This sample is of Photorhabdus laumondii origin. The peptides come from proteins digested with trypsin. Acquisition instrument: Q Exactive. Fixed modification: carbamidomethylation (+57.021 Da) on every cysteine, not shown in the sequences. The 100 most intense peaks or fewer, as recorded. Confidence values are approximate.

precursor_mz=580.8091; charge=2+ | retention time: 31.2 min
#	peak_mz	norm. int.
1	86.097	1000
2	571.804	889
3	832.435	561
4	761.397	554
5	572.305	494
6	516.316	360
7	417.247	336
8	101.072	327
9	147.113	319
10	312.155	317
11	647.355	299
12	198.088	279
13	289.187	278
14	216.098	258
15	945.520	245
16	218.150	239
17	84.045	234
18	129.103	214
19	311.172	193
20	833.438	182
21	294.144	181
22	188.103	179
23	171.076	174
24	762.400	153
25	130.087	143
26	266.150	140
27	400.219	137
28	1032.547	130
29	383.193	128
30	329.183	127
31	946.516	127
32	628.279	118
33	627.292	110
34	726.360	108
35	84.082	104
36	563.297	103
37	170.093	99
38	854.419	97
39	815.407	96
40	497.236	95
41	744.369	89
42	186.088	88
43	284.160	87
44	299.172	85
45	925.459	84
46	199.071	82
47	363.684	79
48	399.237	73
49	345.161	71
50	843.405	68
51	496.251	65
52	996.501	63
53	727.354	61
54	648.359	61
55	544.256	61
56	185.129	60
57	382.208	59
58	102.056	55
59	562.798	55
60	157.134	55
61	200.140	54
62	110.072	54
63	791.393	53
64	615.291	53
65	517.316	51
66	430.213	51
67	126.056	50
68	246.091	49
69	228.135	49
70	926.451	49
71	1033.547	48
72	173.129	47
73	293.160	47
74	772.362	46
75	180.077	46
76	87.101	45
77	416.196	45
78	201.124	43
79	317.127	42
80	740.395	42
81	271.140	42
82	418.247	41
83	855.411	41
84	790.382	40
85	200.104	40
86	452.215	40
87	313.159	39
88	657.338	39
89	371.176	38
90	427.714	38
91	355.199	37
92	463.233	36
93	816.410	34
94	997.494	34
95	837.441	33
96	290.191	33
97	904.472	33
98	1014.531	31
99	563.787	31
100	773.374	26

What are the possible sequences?
QSLANMVQAAK, probability 99%

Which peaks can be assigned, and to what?
- immonium Q-NH3, 84.045
- immonium K-NH3, 84.082
- immonium L/I, 86.097
- immonium L/I iso1, 87.101
- a1+, 101.072
- y1-H2O+, 129.103
- y1-NH3+, 130.087
- y1+, 147.113
- int LA-CO, 157.134
- int LA, 185.129
- int AN, 186.088
- a2+, 188.103
- b2-H2O+, 198.088
- b2-NH3+, 199.071
- int QA, 200.104
- y2-H2O+, 200.140
- y2-NH3+, 201.124
- b2+, 216.098
- y2+, 218.150
- int VQ, 228.135
- int NM, 246.091
- int QAA, 271.140
- y3+, 289.187
- y3+ iso1, 290.191
- int LAN, 299.172
- b3-H2O+, 311.172
- b3-NH3+, 312.155
- b3-NH3+ iso1, 313.159
- int ANM, 317.127
- b3+, 329.183
- int NMV, 345.161
- b4-H2O+, 382.208
- b4-NH3+, 383.193
- y4-H2O+, 399.237
- b4+, 400.219
- int ANMV, 416.196
- y4+, 417.247
- y4+ iso1, 418.247
- int LANM, 430.213
- b5-H2O+, 496.251
- b5-NH3+, 497.236
- y5+, 516.316
- y5+ iso1, 517.316
- prec-H2O++, 571.804
- prec-H2O++ iso1, 572.305
- b6-H2O+, 627.292
- b6-NH3+, 628.279
- y6+, 647.355
- y6+ iso1, 648.359
- b7-H2O+, 726.360
- b7-H2O+ iso1, 727.354
- b7+, 744.369
- y7+, 761.397
- y7+ iso1, 762.400
- y8-NH3+, 815.407
- y8-NH3+ iso1, 816.410
- y8+, 832.435
- y8+ iso1, 833.438
- b8-H2O+, 854.419
- b8-NH3+, 855.411
- b9-H2O+, 925.459
- b9-H2O+ iso1, 926.451
- y9+, 945.520
- y9+ iso1, 946.516
- b10-H2O+, 996.501
- b10-H2O+ iso1, 997.494
- y10+, 1032.547
- y10+ iso1, 1033.547

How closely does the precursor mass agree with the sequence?
The deviation from the calculated m/z of 580.8082 is +1.5 ppm.

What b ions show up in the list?
b2, b3, b4 and b7.

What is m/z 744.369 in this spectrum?
Peak at m/z 744.369, assigned b7+: the first 7 residues (QSLANMV), charge 1+.